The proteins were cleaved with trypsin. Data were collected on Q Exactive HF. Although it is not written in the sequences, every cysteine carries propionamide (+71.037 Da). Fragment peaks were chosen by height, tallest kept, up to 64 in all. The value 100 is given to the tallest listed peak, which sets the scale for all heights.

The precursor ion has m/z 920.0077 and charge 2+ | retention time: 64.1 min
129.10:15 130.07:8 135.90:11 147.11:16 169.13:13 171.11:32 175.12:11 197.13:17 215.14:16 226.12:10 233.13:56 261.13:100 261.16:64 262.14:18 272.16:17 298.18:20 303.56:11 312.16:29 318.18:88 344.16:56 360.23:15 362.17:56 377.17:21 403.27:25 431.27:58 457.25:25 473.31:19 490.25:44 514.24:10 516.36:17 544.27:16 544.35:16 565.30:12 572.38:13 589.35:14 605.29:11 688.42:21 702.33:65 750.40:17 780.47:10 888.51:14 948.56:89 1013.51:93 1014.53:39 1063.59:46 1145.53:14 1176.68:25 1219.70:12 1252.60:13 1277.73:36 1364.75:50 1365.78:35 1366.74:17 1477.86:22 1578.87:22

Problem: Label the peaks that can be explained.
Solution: 261.13 -> b2; 948.56 -> y9; 261.16 -> y2; 344.16 -> b3-H2O; 362.17 -> b3; 233.13 -> a2; 1364.75 -> y13; 1063.59 -> y10; 1277.73 -> y12; 171.11 -> internal-AV; 457.25 -> b4-H2O; 1176.68 -> y11; 1578.87 -> b15; 1477.86 -> y14; 298.18 -> b3-CH4SO; 473.31 -> y4; 197.13 -> b2-CH4SO; 544.27 -> b5-H2O; 215.14 -> internal-LT; 147.11 -> y1; 129.10 -> y1-H2O; 360.23 -> y3; 589.35 -> internal-PAHAVL; 572.38 -> y5; 780.47 -> y7

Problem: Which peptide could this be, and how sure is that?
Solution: M(ox)LTLSTLDPAHAVLVNK [99%]

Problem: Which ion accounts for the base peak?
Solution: The signal at m/z 261.13 corresponds to b2, namely the first 2 residues (ML), charge 1+.

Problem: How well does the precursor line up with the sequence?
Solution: The computed m/z is 920.0059; the error is therefore +2.0 ppm.

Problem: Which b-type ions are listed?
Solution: b2, b3 and b15.

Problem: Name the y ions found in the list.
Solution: y1, y2, y3, y4, y5, y7, y9, y10, y11, y12, y13 and y14.